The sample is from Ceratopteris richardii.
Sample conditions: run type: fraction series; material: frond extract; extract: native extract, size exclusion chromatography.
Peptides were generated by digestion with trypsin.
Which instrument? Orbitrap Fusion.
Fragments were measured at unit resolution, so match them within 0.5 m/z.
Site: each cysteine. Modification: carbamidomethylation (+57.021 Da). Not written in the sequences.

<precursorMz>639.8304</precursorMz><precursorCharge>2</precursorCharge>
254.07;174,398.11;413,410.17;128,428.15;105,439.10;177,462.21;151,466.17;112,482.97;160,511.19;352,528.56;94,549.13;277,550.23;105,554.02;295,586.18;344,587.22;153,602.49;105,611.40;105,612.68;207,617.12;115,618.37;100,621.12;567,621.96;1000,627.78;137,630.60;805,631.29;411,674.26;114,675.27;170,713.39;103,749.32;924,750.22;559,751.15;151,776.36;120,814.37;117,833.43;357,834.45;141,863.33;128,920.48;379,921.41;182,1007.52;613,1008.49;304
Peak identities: 630.60 [prec-H2O(2+)], 1007.52 [y10], 920.48 [y9], 833.43 [y8], 1008.49 [y10 M+1], 554.02 [y11(2+)], 549.13 [y5], 921.41 [y9 M+1], 254.07 [b3-H2O], 462.21 [y4], 834.45 [y8 M+1], 776.36 [y7], 428.15 [b5-H2O], 550.23 [y5 M+1], 713.39 [b8-NH3]
Best candidate: ATVSSGNISSVEK
How sure: almost certain
PTMs: none
Calculated mass: 1277.6463 Da
Error: -0.0 ppm
Protein match: phosphoglucomutase (alpha-D-glucose-1,6-bisphosphate-dependent) (KP509_39G013100, A0A8T2PY76)
Neutral mass: 1277.646 Da
Order not fixed by the main ion series: A1-T2, N7-I8, S10-K13